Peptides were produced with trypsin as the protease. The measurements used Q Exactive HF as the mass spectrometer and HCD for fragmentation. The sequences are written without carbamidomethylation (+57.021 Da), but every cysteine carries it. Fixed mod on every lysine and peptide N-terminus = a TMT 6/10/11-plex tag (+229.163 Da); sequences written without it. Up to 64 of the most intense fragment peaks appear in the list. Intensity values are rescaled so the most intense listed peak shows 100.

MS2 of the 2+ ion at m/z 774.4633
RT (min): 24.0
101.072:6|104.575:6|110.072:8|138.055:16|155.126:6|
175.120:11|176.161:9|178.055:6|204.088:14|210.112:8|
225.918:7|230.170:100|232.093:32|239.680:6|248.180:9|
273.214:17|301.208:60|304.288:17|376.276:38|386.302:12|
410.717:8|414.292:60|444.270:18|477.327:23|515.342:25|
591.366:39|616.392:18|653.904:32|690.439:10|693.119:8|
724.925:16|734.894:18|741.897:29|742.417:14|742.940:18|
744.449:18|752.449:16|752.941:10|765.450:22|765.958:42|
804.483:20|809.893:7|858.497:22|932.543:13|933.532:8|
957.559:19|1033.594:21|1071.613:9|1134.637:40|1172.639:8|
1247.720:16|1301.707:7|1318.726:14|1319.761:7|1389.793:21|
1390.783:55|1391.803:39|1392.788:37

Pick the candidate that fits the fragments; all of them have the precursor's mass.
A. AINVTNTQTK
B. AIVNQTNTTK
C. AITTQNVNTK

Final answer: C, AITTQNVNTK. Count the b and y ions that match: 8 for A, 8 for B and 18 for C.

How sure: firm
Fragment ions:
imm Q 101.072
cleaved tag 230.170
a1 273.214
b1 301.208
y1 376.276
a2 386.302
b2 414.292
y2 477.327
b3 515.342
y3 591.366
b4 616.392
y4 690.439
b5 744.449
precursor-H2O++ 765.450
precursor-NH3++ 765.958
y5 804.483
b6 858.497
y6 932.543
b7 957.559
y7 1033.594
b8 1071.613
y8 1134.637
b9 1172.639
y9 1247.720